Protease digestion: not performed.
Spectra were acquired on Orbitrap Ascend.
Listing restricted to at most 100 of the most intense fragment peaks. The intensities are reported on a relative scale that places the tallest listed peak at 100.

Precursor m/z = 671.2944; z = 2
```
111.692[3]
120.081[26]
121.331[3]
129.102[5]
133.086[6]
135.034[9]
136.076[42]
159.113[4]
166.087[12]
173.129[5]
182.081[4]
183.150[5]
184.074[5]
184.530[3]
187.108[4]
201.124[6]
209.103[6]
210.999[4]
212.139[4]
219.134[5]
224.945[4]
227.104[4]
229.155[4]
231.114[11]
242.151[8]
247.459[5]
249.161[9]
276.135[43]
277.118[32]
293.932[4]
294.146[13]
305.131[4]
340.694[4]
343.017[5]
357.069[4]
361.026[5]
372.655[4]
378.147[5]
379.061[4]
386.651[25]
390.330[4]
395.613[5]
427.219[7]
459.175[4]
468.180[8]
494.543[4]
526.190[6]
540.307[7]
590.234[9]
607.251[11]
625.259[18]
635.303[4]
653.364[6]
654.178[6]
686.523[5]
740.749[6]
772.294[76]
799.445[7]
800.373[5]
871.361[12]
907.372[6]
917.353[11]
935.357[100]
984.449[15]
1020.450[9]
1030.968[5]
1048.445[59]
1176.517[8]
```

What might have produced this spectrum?
AHDDSVM[+15.9949]YLQF
Confidence: 99%

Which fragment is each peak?
166.087,y1
294.146,y2
209.103,b2
526.190,b5
625.259,b6
772.294,b7
386.651,b7²⁺
935.357,b8
468.180,b8²⁺
1048.445,b9
276.135,y2-H2O
277.118,y2-NH3
607.251,b6-H2O
871.361,b8-CH4SO
917.353,b8-H2O
459.175,b8-H2O²⁺
984.449,b9-CH4SO
1020.450,a9
159.113,SV-CO internal
187.108,SV internal
242.151,LQ internal
120.081,immonium F
136.076,immonium Y

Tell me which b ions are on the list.
b2, b5, b6, b7, b8 and b9.

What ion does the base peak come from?
m/z: 935.357 | Ion: b8 | Description: the first 8 residues (AHDDSVMY), charge 1+